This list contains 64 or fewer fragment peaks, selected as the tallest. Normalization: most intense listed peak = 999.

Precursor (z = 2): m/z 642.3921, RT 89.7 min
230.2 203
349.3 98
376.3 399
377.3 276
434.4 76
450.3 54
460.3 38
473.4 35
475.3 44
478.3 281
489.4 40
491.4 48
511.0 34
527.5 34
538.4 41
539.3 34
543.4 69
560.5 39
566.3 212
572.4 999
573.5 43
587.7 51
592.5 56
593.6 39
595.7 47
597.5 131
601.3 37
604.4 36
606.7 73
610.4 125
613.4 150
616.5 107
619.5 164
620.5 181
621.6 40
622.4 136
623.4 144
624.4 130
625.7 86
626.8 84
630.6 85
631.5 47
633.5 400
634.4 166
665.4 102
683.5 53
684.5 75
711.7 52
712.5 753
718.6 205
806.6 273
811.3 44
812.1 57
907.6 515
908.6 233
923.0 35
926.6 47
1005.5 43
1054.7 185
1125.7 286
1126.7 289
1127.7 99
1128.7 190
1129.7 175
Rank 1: [+229.1629]-FTYAPVK[+229.1629] - very likely, 95%
Modifications: a TMT 6/10/11-plex tag on the N-terminus and a TMT 6/10/11-plex tag on K7
Matched intensity: 51%
Bond coverage: 5 of 6
Stretches of unproven order: Y3-A4
Peak labels: 376.3 is y1+ | 475.3 is y2+ | 572.4 is y3+ | 806.6 is y5+ | 907.6 is y6+ | 377.3 is b1+ | 478.3 is b2+ | 712.5 is b4+ | 908.6 is b6+ | 460.3 is b2-H2O+ | 623.4 is b3-H2O+ | 349.3 is a1+ | 450.3 is a2+ | 613.4 is a3+ | 684.5 is a4+ | 633.5 is prec-H2O++ | 573.5 is y3+ isotope

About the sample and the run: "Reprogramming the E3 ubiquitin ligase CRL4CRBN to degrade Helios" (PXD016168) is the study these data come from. Species: Homo sapiens. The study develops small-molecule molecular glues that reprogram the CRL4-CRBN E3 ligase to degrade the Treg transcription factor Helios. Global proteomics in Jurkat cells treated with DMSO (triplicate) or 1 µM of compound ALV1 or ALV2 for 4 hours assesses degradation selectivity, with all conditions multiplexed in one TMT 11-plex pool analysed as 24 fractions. Sample conditions: run type: fraction series; strain: Jurkat; material: cells; health: T-cell acute lymphoblastic leukemia cell line; time: 4 hours; tmt channels: vehicle (DMSO) x3, ALV1 1 µM, ALV2 1 µM; fraction: 17. Protease used: trypsin. Mass spectrometer: Orbitrap Fusion Lumos. Fragmentation method: CID. Fragment m/z values are accurate only to about 0.5.